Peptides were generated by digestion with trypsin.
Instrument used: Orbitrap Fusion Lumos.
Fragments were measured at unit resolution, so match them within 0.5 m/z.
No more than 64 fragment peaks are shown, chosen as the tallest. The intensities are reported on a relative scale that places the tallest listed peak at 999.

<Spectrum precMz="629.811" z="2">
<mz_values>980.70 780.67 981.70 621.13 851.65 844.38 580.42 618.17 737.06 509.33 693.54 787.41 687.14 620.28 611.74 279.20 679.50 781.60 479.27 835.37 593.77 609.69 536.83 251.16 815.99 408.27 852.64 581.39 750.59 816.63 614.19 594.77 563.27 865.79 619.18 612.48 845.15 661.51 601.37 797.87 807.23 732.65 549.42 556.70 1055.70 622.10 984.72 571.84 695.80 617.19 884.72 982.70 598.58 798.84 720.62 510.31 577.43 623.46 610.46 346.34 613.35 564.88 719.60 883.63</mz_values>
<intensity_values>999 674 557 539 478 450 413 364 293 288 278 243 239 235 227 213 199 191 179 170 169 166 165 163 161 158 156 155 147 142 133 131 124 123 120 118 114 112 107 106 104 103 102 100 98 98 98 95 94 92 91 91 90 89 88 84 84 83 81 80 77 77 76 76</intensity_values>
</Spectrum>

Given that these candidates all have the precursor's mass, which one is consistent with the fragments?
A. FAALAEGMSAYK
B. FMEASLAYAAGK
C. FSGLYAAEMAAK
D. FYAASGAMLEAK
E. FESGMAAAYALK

B - FMEASLAYAAGK.

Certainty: near certain
Fragment assignments: a2 at 251.16, b2 at 279.20, y4 at 346.34, b3 at 408.27, b4 at 479.27, y5 at 509.33, y5 13C at 510.31, y11^2 at 556.70, y6 at 580.42, y6 13C at 581.39, precursor-18^2 at 621.13, b6-18 at 661.51, b6 at 679.50, y7 at 693.54, b7 at 750.59, y8 at 780.67, y8 13C at 781.60, y9 at 851.65, y9 13C at 852.64, y10 at 980.70, y10 13C at 981.70, b9 at 984.72, b10 at 1055.70